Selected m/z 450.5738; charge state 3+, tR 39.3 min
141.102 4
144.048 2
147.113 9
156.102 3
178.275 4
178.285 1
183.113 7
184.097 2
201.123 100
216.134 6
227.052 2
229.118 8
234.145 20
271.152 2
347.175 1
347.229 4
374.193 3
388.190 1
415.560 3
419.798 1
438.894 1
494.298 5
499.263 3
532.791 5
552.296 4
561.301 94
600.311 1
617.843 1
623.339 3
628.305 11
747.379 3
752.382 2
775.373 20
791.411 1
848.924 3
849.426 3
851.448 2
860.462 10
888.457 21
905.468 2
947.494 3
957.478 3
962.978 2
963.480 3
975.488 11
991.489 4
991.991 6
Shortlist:
* DLGGRVEEFLSK [near certain, 99%]
Modified residues: none
Matched intensity: 65%
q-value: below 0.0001
Precursor neutral mass: 1348.700 Da
Residues the ladder does not order: G4-R5
Fragment ions:
y1: 147.113
a2: 201.123
y2-H2O: 216.134
b2: 229.118
y2: 234.145
internal-GGR: 271.152
y3: 347.229
y4: 494.298
b5: 499.263
y9²⁺: 532.791
y10-H2O²⁺: 552.296
y10²⁺: 561.301
y11²⁺: 617.843
y5: 623.339
y6: 752.382
y7: 851.448

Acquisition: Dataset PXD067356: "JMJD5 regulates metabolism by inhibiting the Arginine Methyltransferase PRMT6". Species listed for the study: Homo sapiens and Mus musculus. Sample details: genotype: JMJD5 wild type. Digest: trypsin. Spectra were acquired by HCD fragmentation; the instrument was Orbitrap Fusion Lumos.